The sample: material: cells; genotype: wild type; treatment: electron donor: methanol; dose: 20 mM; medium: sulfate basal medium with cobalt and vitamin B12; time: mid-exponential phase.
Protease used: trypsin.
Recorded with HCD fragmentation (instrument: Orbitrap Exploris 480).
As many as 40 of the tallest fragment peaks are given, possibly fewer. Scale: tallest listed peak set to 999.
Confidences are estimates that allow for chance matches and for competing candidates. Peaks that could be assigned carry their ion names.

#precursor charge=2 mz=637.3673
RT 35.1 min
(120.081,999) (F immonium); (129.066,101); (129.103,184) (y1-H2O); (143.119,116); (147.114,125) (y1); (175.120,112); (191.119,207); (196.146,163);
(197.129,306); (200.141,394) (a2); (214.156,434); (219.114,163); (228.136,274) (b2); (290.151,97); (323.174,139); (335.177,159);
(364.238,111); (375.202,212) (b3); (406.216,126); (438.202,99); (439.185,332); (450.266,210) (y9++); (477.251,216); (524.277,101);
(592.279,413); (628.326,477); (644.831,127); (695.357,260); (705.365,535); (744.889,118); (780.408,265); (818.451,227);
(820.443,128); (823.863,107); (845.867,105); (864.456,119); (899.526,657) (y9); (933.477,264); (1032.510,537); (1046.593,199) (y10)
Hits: {"NLFPEAIALSAK": "good"}
Modified residues: none | Monoisotopic mass: 1272.7078 Da | Matched intensity: 33% | Cleavages seen: 3 of 11 | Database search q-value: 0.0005 | Protein: GTPase HflX (hflX, A0A4P6HTN6) | Stretches of unproven order: N1-L2, P4-A11
Likely also present: QITDLLDAAGMK, 2+, precursor 638.34. Ions: 335.177 (y3), 406.216 (y4), 477.251 (y5), 592.279 (y6), 705.365 (y7), 818.451 (y8), 933.477 (y9)